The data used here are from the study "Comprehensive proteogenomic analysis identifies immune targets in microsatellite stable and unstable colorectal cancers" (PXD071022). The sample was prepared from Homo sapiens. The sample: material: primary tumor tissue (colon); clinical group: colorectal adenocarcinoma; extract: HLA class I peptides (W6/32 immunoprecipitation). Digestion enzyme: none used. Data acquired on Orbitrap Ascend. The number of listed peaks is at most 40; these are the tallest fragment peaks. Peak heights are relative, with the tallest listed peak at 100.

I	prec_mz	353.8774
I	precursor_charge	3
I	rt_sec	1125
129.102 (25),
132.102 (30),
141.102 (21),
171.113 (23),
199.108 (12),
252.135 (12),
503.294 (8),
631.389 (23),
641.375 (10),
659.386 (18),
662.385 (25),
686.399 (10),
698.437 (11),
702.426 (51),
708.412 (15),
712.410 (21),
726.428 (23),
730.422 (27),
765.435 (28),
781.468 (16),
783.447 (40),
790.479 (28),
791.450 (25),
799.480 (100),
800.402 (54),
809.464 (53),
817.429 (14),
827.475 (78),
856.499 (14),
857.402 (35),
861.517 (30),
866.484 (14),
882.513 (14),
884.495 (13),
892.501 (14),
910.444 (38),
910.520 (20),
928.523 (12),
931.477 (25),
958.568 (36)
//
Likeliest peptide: TPAKARTTTL, 99%
Modified residues: none
Formula: C45H82N14O15
Calculated mass: 1058.6084 Da
Precursor error: +1.8 ppm
Explained intensity: 48%
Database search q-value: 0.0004
Protein: Phospholipid-transporting ATPase IC (ATP8B1, O43520)
Protein positions: 432-441
Organism: Homo sapiens
Observed mass: 1058.610 Da
Order not shown by the fragments: A5-T7
Annotation:
132.102  y1
171.113  a2
199.108  b2
252.135  b3-H2O
662.385  y6
698.437  a7
708.412  b7-H2O
726.428  b7
790.479  y7
799.480  a8
809.464  b8-H2O
827.475  b8
861.517  y8
910.520  b9-H2O
928.523  b9
958.568  y9